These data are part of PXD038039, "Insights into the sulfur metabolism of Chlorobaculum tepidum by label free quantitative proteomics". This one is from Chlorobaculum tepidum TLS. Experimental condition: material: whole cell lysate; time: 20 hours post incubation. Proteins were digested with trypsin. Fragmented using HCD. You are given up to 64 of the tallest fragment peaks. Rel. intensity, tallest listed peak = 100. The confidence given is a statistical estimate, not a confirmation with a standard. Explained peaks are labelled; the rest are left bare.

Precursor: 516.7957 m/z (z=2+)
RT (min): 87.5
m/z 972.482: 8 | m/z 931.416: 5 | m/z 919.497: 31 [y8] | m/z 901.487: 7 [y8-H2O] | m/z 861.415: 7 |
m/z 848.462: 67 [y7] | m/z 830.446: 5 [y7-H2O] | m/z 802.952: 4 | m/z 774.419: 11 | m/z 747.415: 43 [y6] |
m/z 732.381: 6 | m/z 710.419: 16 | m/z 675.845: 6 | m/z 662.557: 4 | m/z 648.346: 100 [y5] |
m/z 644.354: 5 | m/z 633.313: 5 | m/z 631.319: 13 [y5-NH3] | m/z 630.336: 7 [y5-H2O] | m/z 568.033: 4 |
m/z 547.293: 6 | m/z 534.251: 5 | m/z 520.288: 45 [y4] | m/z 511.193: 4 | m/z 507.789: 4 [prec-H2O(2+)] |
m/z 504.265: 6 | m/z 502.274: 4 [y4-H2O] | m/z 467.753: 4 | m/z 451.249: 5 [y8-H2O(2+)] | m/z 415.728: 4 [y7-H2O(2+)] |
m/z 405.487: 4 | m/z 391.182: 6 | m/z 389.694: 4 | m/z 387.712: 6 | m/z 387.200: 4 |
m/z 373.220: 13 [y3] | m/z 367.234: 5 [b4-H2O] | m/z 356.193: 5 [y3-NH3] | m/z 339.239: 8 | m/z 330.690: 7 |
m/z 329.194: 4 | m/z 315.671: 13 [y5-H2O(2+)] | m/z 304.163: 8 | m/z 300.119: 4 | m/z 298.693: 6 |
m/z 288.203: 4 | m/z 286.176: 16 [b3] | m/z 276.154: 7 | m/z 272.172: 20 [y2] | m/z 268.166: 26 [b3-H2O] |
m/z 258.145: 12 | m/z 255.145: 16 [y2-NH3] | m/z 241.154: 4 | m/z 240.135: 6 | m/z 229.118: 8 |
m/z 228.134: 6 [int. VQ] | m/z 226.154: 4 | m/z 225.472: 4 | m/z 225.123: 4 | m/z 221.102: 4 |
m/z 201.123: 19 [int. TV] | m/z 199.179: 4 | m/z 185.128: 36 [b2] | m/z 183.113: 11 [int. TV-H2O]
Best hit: LATVQFTPR (99%)
Modified residues: none; Formula: C47H77N13O13; Monoisotopic mass: 1031.5764 Da; Cleavages seen: 7 of 8; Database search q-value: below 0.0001; Source protein: Carbon-nitrogen hydrolase family protein (CT0274, Q8KFP8); Residues: 4-12; Organism: Chlorobaculum tepidum; Order taken from the database: P8-R9